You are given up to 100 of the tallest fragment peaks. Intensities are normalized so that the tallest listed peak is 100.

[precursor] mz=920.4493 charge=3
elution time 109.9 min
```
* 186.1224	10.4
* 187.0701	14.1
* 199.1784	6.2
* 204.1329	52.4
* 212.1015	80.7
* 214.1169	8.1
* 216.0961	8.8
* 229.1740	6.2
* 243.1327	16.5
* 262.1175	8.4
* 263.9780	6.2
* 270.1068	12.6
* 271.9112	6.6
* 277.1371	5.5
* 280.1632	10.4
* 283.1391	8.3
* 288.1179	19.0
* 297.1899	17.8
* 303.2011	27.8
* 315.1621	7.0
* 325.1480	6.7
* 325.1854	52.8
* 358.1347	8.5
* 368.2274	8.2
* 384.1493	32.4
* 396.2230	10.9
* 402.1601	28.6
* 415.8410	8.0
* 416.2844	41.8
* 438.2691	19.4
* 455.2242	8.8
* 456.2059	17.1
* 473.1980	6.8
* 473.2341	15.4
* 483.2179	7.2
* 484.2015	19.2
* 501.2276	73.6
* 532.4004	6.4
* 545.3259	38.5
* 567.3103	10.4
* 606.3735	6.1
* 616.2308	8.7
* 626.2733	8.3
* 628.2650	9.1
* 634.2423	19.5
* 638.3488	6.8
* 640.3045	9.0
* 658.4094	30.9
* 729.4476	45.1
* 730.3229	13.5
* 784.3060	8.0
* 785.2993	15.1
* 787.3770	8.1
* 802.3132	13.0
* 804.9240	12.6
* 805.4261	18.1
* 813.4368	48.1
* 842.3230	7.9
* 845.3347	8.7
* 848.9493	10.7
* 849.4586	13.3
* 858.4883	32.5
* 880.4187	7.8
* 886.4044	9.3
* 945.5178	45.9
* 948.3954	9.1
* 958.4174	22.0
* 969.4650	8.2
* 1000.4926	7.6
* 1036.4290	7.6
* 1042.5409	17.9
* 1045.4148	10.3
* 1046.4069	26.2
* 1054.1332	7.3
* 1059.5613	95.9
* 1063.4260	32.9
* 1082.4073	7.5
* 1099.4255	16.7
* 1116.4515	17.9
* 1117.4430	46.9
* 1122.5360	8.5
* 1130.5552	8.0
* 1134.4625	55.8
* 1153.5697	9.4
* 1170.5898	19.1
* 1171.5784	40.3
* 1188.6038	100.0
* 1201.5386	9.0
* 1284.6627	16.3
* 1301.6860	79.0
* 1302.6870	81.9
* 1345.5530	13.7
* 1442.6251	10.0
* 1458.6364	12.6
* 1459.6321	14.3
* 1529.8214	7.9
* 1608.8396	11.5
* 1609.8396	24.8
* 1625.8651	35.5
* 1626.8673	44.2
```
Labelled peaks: none
Peptide matches: unassigned
Measured neutral mass: 2758.326 Da

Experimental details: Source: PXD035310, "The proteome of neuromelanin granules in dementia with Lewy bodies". This one is from Homo sapiens. Exploratory study of the proteome of neuromelanin granules and the surrounding substantia nigra tissue, isolated by laser microdissection from post-mortem brains of dementia with Lewy bodies cases and healthy controls. Global label-free data-dependent proteomics was validated by targeted parallel reaction monitoring. The protein sample was treated with trypsin for digestion. The spectra come from Orbitrap Fusion Lumos, and fragmentation was by HCD.